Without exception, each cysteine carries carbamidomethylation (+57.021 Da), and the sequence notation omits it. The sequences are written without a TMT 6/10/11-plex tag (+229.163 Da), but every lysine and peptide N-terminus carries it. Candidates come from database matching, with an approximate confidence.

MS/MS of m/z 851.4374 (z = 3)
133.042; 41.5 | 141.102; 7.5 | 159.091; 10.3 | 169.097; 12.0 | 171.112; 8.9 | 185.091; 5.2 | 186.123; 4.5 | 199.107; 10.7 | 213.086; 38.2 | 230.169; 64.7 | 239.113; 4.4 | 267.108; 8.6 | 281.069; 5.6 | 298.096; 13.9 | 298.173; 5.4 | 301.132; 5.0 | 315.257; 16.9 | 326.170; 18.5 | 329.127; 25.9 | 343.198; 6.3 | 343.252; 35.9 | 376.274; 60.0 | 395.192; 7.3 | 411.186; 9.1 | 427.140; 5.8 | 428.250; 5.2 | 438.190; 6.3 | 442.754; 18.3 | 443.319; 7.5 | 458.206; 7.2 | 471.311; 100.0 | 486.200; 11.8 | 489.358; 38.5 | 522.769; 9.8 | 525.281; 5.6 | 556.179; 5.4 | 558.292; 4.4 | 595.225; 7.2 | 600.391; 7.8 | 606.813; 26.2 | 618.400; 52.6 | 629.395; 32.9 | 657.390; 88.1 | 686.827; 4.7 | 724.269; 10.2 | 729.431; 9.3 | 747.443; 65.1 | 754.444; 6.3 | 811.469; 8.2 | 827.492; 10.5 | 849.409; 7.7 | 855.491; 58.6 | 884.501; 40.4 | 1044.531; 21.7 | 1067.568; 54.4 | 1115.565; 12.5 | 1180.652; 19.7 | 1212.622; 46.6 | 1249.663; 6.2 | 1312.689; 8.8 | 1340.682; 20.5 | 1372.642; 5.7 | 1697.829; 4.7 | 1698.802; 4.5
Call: LQWPTPDLCPACHEEIK, probability 0.99
Modified residues: only the fixed ones; Elemental formula: C108[13C]8H180N26[15N]2O32S2; Calculated monoisotopic mass: 2551.2969 Da; Error: -2.6 ppm; Intensity explained: 94%; Backbone bonds with an ion: 15 of 16; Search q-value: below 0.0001; Source protein: Sulfhydryl oxidase 2 (QSOX2, Q6ZRP7); Taxon: Homo sapiens; Residues whose order the peaks leave open: P6-D7
Assigned peaks:
ion	m/z
y1	376.274
y2	489.358
y3	618.400
y4	747.443
y5	884.501
y5^2+	442.754
y6	1044.531
y6^2+	522.769
y7	1115.565
y7^2+	558.292
y8	1212.622
y8^2+	606.813
y9	1372.642
y9^2+	686.827
y12^2+	849.409
b1	343.252
b2	471.311
b3	657.390
b4	754.444
b5	855.491
b7	1067.568
b8	1180.652
b9	1340.682
y3-18	600.391
y4-18	729.431
a1	315.257
a2	443.319
a3	629.395
a5	827.492
a9	1312.689
internal PA-28	141.102
internal PA	169.097
internal PT-28	171.112
internal PD-28	185.091
internal PT	199.107
internal PD	213.086
internal HE-28	239.113
internal HE	267.108
internal CH	298.096
internal PDL	326.170
internal CPA	329.127
internal PTPD	411.186
internal CHE	427.140
internal PDLC	486.200
internal CHEE	556.179
internal PACHE	595.225
internal PACHEE	724.269
C(cam) immonium	133.042
W immonium	159.091
tag ion	230.169

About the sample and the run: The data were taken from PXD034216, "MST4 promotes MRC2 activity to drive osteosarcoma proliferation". The sample was prepared from Homo sapiens. Conditions of this sample: strain: SaOS-2; material: osteosarcoma cells; tmt mix: MST4 overexpression and empty vector control, three replicates each. Proteins were cut into peptides with trypsin. Mass spectrometer Orbitrap Fusion, fragmentation HCD.